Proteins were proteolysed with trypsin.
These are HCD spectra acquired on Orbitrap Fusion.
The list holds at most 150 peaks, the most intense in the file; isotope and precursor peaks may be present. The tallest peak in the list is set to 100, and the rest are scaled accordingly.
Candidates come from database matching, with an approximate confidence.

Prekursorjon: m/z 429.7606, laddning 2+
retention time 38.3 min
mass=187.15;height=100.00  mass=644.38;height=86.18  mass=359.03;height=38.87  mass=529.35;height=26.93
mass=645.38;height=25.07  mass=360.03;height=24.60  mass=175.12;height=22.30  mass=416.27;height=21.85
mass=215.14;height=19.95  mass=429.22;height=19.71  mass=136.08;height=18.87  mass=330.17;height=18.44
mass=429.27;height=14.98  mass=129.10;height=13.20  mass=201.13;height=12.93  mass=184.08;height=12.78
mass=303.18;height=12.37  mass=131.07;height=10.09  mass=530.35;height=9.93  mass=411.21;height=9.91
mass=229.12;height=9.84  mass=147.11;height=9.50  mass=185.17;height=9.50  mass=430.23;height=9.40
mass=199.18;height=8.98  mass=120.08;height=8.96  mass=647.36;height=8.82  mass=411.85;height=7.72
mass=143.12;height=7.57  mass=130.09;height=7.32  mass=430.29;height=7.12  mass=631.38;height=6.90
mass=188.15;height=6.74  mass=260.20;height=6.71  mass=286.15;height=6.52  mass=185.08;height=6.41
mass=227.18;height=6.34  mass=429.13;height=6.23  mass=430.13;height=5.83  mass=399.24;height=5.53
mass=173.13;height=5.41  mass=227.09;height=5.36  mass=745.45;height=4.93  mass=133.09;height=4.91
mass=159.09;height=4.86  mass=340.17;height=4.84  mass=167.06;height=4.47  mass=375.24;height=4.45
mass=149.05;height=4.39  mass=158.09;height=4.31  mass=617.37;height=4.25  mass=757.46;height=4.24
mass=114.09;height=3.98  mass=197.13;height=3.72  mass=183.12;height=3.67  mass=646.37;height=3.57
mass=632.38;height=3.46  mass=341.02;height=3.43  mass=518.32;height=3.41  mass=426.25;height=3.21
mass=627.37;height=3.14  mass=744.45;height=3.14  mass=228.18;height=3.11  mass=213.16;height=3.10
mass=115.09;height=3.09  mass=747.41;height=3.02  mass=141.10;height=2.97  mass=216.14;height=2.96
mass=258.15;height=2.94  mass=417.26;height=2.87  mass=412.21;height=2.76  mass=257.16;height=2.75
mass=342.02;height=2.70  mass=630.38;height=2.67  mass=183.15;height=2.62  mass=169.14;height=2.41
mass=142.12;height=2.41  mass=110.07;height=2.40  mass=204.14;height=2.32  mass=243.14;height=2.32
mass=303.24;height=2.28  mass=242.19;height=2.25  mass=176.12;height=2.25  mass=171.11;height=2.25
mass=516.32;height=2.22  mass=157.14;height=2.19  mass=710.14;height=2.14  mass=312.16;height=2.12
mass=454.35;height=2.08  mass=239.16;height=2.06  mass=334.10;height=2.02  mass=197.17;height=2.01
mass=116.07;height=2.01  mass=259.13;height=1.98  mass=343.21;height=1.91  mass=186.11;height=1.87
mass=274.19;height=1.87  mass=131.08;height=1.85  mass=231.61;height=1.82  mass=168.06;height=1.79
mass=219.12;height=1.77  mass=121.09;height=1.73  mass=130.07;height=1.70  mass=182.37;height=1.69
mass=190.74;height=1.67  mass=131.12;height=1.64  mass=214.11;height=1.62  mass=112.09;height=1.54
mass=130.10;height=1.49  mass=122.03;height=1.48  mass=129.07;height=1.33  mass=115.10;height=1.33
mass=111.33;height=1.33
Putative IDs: {"TLDILGAR": "confident, 99%"}
Theoretical neutral mass: 857.4971 Da; Explained intensity: 50%; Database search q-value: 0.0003
Assigned peaks:
- imm. R-NH3, 112.09
- internal GA, 129.07
- internal LG-CO, 143.12
- y1-NH3, 158.09
- internal LG, 171.11
- y1, 175.12
- y1 isotope, 176.12
- a2, 187.15
- a2 isotope, 188.15
- b2-H2O, 197.13
- internal IL-CO, 199.18
- internal LD-CO, 201.13
- b2, 215.14
- b2 isotope, 216.14
- internal IL, 227.18
- internal LD, 229.12
- y3-NH3, 286.15
- y3, 303.18
- b3-H2O, 312.16
- b3, 330.17
- y4-NH3, 399.24
- y4, 416.27
- y5, 529.35
- y5 isotope, 530.35
- y6, 644.38
- y6 isotope, 645.38
- y7, 757.46